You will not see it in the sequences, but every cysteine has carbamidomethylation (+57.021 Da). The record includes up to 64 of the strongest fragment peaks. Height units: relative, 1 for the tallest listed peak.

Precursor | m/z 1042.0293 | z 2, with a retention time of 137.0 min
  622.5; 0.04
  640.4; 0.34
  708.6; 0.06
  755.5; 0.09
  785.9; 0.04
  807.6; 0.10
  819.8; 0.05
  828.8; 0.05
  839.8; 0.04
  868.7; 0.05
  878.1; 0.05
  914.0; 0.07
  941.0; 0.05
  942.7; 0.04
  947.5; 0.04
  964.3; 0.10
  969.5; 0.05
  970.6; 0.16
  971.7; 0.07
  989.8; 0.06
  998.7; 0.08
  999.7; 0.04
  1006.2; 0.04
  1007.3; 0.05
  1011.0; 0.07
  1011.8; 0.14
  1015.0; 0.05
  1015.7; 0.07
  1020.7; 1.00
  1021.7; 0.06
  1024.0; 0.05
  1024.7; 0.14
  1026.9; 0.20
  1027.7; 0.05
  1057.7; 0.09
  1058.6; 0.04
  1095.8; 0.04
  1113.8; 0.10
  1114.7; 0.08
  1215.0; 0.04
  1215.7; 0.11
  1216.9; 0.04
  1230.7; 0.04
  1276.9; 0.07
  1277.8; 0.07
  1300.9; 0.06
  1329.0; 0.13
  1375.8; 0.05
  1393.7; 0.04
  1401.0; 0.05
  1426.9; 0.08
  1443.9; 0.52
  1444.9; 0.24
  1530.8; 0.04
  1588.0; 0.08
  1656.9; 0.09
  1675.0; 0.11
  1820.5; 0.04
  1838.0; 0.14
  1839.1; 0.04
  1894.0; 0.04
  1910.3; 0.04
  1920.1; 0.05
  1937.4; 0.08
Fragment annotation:
- y6, 640.4
- y7, 755.5
- y8, 868.7
- y10, 1026.9
- y11, 1113.8
- y12, 1276.9
- y13, 1375.8
- y17(2+), 964.3
- b5, 708.6
- b6, 807.6
- b7, 970.6
- b8, 1057.7
- b10, 1215.7
- b11, 1329.0
- b12, 1443.9
- b13, 1530.8
- b14, 1588.0
- b15, 1675.0
- b16, 1838.0
- y6-H2O, 622.5
- y11-H2O, 1095.8
- b12-NH3, 1426.9
- b15-H2O, 1656.9
- b17-NH3, 1920.1
- a7, 942.7
- a11, 1300.9
- b7 M+1, 971.7
- y10 M+1, 1027.7
- b8 M+1, 1058.6
- y12 M+1, 1277.8
- b12 M+1, 1444.9
- b16 M+1, 1839.1
What it could be:
1) [Carbamyl]-LTFFRVYSGTLDSGSYVK 0.90
Calculated mass: 2082.0422 Da
Mass error: +0.9 ppm
Cleavages seen: 12 of 17
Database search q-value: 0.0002
Protein match: Elongation factor G (fusA, P80868)
Taxon: Bacillus subtilis
Precursor neutral mass: 2082.044 Da
Order not fixed by the main ion series: T2-R5, G9-T10, V17-K18

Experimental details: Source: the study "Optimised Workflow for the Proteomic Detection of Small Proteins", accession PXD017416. Source organism: Bacillus subtilis subsp. subtilis str. 168. Conditions of this sample: strain: 168 trp+; material: cells; extract: Lys-C digest; method: LTQ Orbitrap Elite, CID. Fragmentation used: CID. Expect fragment mass errors of up to 0.5 m/z.